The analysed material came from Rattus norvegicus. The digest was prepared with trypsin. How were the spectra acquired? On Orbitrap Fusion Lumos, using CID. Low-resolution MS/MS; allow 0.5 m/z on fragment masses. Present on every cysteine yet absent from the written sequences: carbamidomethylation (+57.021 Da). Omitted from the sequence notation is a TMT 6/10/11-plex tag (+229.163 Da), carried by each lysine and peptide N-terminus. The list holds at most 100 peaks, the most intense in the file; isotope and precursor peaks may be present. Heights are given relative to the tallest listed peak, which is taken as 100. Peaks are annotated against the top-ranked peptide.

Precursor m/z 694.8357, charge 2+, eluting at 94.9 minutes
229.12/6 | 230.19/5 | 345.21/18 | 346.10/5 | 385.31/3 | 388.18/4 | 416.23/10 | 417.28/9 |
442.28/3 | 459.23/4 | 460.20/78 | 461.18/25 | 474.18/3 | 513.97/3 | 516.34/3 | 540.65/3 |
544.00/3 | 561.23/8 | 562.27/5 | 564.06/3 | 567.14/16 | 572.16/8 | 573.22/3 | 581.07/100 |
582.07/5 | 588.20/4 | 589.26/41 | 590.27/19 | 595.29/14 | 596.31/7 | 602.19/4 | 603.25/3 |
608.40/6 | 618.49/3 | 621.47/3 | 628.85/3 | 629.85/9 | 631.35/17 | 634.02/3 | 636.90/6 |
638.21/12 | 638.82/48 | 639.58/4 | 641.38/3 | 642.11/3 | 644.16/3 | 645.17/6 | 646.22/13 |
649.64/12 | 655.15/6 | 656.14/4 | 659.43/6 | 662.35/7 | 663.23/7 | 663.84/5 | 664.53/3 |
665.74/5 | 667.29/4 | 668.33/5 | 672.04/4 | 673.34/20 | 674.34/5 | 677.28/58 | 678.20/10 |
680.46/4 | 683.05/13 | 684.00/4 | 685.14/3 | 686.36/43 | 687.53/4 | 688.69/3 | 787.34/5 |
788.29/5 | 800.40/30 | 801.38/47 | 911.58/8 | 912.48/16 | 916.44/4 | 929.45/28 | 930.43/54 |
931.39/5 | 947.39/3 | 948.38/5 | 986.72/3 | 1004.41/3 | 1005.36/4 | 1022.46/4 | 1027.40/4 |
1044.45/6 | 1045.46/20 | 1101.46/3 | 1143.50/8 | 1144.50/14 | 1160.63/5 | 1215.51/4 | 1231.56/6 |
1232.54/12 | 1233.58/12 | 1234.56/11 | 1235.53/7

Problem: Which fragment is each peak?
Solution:
229.12,y2
385.31,y3
800.40,y7
929.45,y8
1044.45,y9
345.21,b1
460.20,b2
589.26,b3
787.34,b5
947.39,b6
1004.41,b7
1160.63,b8
581.07,b8++
912.48,y8-NH3
1027.40,y9-NH3
668.33,b4-H2O
1143.50,b8-NH3
561.23,a3
461.18,b2 isotope
590.27,b3 isotope

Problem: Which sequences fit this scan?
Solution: DDEPTCGRPL (prob. 0.99)

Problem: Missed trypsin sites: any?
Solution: It has none.

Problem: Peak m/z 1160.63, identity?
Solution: The annotation at m/z 1160.63 is b8, which stands for the first 8 residues (DDEPTCGR), charge 1+.

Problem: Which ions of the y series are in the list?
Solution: y2, y3, y7, y8 and y9.

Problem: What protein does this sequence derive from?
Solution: Adipocyte plasma membrane-associated protein (Apmap, Q7TP48), residues 104 to 113 (shared; other genes: 1).